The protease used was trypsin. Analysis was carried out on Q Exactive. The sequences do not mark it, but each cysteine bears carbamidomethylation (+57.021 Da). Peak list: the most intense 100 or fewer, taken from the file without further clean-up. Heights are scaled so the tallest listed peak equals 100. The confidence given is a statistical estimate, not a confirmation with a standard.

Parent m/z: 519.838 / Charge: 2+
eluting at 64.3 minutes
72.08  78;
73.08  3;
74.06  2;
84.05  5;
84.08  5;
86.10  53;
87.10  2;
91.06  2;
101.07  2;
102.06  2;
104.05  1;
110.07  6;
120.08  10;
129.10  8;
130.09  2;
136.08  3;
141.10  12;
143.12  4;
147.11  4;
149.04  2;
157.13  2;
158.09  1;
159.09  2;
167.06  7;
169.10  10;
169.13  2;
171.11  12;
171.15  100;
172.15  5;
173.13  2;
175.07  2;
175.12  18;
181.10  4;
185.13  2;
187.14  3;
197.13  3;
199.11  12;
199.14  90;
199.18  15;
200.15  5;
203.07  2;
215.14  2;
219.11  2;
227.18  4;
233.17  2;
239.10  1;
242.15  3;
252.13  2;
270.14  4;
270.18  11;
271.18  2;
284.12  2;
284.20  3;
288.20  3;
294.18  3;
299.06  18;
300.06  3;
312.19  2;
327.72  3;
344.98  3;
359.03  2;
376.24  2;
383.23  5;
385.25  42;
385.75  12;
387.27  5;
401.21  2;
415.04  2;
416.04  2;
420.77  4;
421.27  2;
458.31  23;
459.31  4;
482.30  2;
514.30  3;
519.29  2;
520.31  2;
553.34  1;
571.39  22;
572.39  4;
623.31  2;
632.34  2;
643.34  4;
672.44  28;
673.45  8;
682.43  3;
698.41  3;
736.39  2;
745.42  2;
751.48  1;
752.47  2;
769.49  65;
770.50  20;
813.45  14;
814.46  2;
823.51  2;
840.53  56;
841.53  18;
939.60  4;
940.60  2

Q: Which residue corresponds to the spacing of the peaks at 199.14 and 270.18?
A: A gap of 71.04 fits alanine (A), residue mass 71.04.

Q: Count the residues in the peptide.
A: 10 residues in total.

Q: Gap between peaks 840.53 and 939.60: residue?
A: The gap equals 99.07 and corresponds to valine (V), which has a residue mass of 99.07.

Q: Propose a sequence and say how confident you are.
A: VVAPTLAVLR
Estimated confidence: very strong, 99%

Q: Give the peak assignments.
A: immonium V at 72.08 | immonium V M+1 at 73.08 | immonium T at 74.06 | immonium L/I at 86.10 | immonium L/I M+1 at 87.10 | int AP-CO at 141.10 | int VA-CO at 143.12 | int LA-CO at 157.13 | y1-NH3 at 158.09 | int AP at 169.10 | int VA at 171.11 | a2 at 171.15 | a2 M+1 at 172.15 | y1 at 175.12 | int PT-H2O at 181.10 | int LA at 185.13 | int TL-CO at 187.14 | int TL-H2O at 197.13 | int PT at 199.11 | b2 at 199.14 | b2 M+1 at 200.15 | int TL at 215.14 | int APT-H2O at 252.13 | int APT at 270.14 | b3 at 270.18 | y2-NH3 at 271.18 | y2 at 288.20 | int PTL-H2O at 294.18 | int PTL at 312.19 | y6-H2O^2 at 327.72 | y7-H2O^2 at 376.24 | int APTL at 383.23 | y7^2 at 385.25 | y7^2 M+1 at 385.75 | y3 at 387.27 | y8^2 at 420.77 | y8^2 M+1 at 421.27 | y4 at 458.31 | y4 M+1 at 459.31 | int PTLAV at 482.30 | y5 at 571.39 | y5 M+1 at 572.39 | y6 at 672.44 | y6 M+1 at 673.45 | y7-NH3 at 752.47 | y7 at 769.49 | y7 M+1 at 770.50 | y8-NH3 at 823.51 | y8 at 840.53 | y8 M+1 at 841.53 | y9 at 939.60 | y9 M+1 at 940.60
Likely interfering peptide: LIGLEIPER, 2+, precursor 520.31. Ions: b2 at 227.18 | b3 at 284.20 | y3 at 401.21 | y4 at 514.30 | y5 at 643.34 | y7 at 813.45